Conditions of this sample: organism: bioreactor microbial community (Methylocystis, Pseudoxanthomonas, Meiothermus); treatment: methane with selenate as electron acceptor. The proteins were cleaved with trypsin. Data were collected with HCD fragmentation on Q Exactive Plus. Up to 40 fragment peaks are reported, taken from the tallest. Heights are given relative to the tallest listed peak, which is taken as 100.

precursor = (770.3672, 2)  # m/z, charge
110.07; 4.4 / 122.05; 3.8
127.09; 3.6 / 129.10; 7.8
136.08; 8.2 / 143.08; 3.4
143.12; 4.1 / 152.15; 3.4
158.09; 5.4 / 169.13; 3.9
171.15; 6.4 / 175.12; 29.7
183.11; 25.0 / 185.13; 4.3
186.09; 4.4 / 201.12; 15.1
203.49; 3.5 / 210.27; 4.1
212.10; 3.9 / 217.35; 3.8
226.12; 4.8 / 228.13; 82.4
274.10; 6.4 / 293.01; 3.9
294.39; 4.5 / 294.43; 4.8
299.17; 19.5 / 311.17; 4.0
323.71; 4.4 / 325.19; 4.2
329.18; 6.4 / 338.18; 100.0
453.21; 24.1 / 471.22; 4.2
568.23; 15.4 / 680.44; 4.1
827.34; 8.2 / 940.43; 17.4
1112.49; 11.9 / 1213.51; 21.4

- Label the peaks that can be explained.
  175.12 y1 +R, 338.18 y2 +Y, 453.21 y3 +D, 568.23 y4 +D, 827.34 y7 +SAT, 940.43 y8 +L, 1112.49 y10 +GD, 1213.51 y11 +T, 228.13 b3 +GAV, 158.09 y1-17, 183.11 internal-VT-18, 201.12 internal-VT, 274.10 internal-TGD, 136.08 immonium Y

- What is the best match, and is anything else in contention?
  * GAVVTGDLSATDDYR	99%

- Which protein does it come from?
  Polymer-forming cytoskeletal protein (LMG27198_29130, A0A9W6LSY1, Methylocystis echinoides), residues 105 to 119.

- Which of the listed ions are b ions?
  b3.